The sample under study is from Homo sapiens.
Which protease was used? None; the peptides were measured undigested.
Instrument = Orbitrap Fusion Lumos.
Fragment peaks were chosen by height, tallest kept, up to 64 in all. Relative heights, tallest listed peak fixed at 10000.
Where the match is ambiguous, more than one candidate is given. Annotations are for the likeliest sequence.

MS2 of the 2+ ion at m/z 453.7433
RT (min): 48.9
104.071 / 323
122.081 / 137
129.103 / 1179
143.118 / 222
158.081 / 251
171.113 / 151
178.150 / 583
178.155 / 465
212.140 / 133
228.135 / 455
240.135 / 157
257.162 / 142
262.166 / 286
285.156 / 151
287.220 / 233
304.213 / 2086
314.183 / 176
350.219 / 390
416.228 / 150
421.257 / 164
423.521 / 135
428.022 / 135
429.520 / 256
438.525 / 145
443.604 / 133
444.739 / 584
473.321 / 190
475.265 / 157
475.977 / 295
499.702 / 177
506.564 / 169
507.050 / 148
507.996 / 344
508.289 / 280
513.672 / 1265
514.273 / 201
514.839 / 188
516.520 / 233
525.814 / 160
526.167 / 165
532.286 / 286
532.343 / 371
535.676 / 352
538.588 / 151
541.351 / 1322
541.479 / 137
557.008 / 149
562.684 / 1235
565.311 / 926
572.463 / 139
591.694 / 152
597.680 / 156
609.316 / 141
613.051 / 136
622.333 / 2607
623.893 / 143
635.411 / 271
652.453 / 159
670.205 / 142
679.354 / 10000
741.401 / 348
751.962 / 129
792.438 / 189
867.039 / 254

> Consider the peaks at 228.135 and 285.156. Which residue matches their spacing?
The difference is 57.021, which corresponds to glycine (G), residue mass 57.021.

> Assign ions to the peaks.
- y3 +VRF, 421.26
- y4 +S, 508.29
- y5 +G, 565.31
- y6 +G, 622.33
- y7 +G, 679.35
- y8 +L, 792.44
- b3 +GGL, 228.14
- b4 +G, 285.16
- b9, 741.40
- y9-H2O++, 416.23
- a4, 257.16
- precursor-H2O++, 444.74
- int(GL-CO), 143.12
- int(GL), 171.11

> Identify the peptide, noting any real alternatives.
GGLGGGSVRF
ID confidence: 99%

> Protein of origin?
Keratin, type I cytoskeletal 19 (KRT19, P08727), residues 16 to 25.

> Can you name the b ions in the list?
b3, b4 and b9.

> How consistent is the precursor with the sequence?
From the calculated m/z, 453.7432, an error of +0.1 ppm follows.